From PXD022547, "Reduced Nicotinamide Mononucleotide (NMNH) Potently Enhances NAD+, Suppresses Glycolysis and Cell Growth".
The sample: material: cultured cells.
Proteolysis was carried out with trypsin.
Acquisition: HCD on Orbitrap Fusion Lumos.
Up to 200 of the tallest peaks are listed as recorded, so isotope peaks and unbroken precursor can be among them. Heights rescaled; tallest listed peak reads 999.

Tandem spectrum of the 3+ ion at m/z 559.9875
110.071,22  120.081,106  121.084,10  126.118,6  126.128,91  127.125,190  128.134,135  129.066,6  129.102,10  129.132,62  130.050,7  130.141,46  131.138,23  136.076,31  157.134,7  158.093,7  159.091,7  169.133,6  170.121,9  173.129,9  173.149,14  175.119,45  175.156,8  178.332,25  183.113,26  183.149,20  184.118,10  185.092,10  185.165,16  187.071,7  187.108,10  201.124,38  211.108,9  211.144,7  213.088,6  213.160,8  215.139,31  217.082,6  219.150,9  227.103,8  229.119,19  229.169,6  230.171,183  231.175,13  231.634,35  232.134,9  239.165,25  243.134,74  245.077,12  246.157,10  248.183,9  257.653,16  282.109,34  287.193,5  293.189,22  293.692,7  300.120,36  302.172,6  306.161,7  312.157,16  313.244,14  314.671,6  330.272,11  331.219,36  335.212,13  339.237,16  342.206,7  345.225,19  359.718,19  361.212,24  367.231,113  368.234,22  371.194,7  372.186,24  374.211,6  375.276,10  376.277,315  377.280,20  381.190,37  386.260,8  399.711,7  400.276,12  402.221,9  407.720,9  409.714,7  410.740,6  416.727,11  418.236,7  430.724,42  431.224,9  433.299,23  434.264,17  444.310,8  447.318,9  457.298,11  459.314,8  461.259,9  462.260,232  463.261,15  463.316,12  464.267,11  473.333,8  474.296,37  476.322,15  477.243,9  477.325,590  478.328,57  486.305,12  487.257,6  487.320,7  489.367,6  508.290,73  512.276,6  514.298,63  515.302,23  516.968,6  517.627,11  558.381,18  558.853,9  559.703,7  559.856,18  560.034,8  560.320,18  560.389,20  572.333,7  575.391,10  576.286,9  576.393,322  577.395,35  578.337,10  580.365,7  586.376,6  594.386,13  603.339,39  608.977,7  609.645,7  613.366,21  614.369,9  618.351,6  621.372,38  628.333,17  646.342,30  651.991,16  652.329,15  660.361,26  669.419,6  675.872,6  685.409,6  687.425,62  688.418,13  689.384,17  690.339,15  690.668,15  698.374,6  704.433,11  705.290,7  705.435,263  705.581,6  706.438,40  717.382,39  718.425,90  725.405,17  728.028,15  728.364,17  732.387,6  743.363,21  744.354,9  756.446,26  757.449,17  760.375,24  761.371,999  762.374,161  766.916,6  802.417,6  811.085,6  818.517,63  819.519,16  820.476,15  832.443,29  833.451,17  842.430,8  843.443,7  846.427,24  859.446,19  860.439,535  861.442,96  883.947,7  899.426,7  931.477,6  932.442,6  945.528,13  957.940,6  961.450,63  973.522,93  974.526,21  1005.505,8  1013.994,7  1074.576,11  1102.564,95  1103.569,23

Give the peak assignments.
y1: 376.277
y2: 477.325
y2^2: 239.165
y3: 576.393
y4: 705.435
y5: 818.517
b1: 331.219
b2: 462.260
b4: 646.342
b5: 761.371
b6: 860.439
b7: 973.522
b8: 1102.564
y2-H2O: 459.314
y3-H2O: 558.381
y4-H2O: 687.425
b4-H2O: 628.333
b5-H2O: 743.363
b6-H2O: 842.430
a2: 434.264
a4: 618.351
a6: 832.443
a7: 945.528
a8: 1074.576
int(VT-CO): 173.129
int(VT-H2O): 183.113
int(PS): 185.092
int(VL-CO): 185.165
int(VT): 201.124
int(EV-H2O): 211.108
int(VL): 213.160
int(LE-CO): 215.139
int(EV): 229.119
int(LE): 243.134
int(PSD-H2O): 282.109
int(PSD): 300.120
int(PSDVL): 512.276
tag ion: 230.171
tag reporter: 126.118
tag reporter: 126.128
tag reporter: 127.125
tag reporter: 128.134
tag reporter: 129.132
tag reporter: 130.141
tag reporter: 131.138
tag ion isotope: 231.175
y1 isotope: 377.280
b2 isotope: 463.261
y2 isotope: 478.328
y3 isotope: 577.395
y4 isotope: 706.438
b5 isotope: 762.374
y5 isotope: 819.519
a6 isotope: 833.451
b6 isotope: 861.442
b7 isotope: 974.526
b8 isotope: 1103.569

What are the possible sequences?
[+229.1629]-TMPSDVLEVTK[+229.1629]
How sure: 99%
Alternatives: none found

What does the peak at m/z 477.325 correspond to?
m/z 477.325 is labelled y2, which refers to the last 2 residues (TK), charge 1+.

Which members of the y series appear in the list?
y1, y2, y3, y4 and y5.

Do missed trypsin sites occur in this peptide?
Count: 0.